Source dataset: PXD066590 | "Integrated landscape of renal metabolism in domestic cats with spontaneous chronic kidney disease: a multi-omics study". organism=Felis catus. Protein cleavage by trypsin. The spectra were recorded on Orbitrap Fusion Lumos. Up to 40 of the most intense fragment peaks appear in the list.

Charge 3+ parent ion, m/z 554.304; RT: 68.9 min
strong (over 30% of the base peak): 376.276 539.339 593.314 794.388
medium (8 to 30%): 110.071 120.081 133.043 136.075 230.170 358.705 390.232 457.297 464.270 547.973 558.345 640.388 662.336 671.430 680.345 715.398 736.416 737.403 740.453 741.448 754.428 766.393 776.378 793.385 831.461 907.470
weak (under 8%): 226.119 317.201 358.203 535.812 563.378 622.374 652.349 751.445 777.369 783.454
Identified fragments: 376.276 [y1+ +K(tmt)]; 539.339 [y2+ +Y]; 640.388 [y3+ +T]; 754.428 [y4+ +N]; 317.201 [b1+ +(tmt)-S]; 464.270 [b2+ +F]; 593.314 [b3+ +E]; 680.345 [b4+ +S]; 794.388 [b5+ +N]; 907.470 [b6+ +L]; 622.374 [y3-H2O+]; 736.416 [y4-H2O+]; 737.403 [y4-NH3+]; 662.336 [b4-H2O+]; 776.378 [b5-H2O+]; 652.349 [a4+]; 766.393 [a5+]; 120.081 [Imm-F]; 136.075 [Imm-Y]; 230.170 [cleaved tag]
Candidate peptides: {"(tmt)-SFESNLNTYK(tmt)": 0.99}
Theoretical neutral mass: 1659.8874 Da
Share of listed intensity explained: 70%
Backbone bonds with an ion: 9 of 9
Source protein: ATP-dependent 6-phosphofructokinase (PFKP, A0ABI7YTJ9)
Stretches of unproven order: none